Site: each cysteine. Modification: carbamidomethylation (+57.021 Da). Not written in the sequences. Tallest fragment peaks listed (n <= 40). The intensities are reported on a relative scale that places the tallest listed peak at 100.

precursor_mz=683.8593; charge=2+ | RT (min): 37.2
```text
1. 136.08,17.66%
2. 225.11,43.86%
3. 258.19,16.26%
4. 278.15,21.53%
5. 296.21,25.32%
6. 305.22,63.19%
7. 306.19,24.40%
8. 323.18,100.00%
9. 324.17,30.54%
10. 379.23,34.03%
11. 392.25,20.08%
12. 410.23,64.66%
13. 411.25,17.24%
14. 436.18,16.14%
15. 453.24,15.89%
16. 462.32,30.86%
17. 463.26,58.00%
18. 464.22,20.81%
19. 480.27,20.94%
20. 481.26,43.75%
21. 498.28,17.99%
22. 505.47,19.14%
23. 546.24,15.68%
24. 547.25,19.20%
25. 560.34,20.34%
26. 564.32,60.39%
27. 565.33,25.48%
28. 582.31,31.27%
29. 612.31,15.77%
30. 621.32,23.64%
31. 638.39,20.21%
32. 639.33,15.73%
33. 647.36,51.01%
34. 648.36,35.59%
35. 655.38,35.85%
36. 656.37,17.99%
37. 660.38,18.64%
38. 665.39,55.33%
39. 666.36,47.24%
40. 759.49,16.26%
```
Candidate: MPEHLVGVVEEK, highly likely
Error: +5.7 ppm | Matched intensity: 6% | Backbone bonds with an ion: 3 of 11 | Source protein: CAAX prenyl protease (Tb09.211.0680, Q38E89) | Protein positions: 40-51 | Taxon: Trypanosoma brucei | Precursor neutral mass: 1365.704 Da
Labelled peaks: {"258.19": "y2-H2O", "505.47": "y9^2", "660.38": "y6", "759.49": "y7"}

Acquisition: The biological material was derived from Trypanosoma brucei. Recorded for this sample: strain: procyclic form 29-13; material: mitochondrial extract; extract: streptavidin pulldown of biotinylated proteins; genotype: RESC8-TurboID, RESC14 RNAi. Proteins were subjected to digestion with trypsin. Recorded with HCD fragmentation (instrument: Orbitrap Fusion Lumos). Fragment masses are of low resolution, good to about 0.5 m/z.